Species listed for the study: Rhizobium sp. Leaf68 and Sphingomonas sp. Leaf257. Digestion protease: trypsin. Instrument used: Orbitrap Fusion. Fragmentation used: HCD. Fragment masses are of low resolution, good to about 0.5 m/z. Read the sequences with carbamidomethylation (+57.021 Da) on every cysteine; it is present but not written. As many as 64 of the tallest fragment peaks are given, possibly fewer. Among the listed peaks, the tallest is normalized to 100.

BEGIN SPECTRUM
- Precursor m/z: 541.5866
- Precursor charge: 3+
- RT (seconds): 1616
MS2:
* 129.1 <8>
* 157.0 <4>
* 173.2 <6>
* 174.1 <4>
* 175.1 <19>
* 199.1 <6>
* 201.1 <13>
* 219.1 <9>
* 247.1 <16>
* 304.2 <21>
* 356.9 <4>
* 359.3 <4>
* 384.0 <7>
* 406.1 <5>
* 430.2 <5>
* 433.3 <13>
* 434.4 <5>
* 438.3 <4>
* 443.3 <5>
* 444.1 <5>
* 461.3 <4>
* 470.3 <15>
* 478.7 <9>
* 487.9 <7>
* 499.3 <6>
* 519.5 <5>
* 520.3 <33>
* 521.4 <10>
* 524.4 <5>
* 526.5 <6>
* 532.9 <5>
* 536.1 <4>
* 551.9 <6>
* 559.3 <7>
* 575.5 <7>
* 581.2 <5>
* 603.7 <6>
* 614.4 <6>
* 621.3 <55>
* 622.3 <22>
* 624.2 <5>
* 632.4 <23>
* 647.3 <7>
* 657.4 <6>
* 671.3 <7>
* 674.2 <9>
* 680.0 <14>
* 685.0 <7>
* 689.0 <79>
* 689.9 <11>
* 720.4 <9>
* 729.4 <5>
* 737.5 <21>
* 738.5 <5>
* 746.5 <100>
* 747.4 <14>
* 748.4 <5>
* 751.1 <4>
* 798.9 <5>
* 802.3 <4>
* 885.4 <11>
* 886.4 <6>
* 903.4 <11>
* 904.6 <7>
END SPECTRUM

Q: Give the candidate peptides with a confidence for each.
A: MDLNRDGTVTSEER 99%

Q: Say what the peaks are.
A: 175.1 is y1+, 304.2 is y2+, 433.3 is y3+, 520.3 is y4+, 621.3 is y5+, 720.4 is y6+, 575.5 is y10++, 632.4 is y11++, 689.0 is y12++, 746.5 is y13++, 247.1 is b2+, 802.3 is b7+, 903.4 is b8+, 680.0 is y12-H2O++, 737.5 is y13-H2O++, 885.4 is b8-H2O+, 219.1 is a2+, 434.4 is y3+ isotope, 521.4 is y4+ isotope, 622.3 is y5+ isotope, 904.6 is b8+ isotope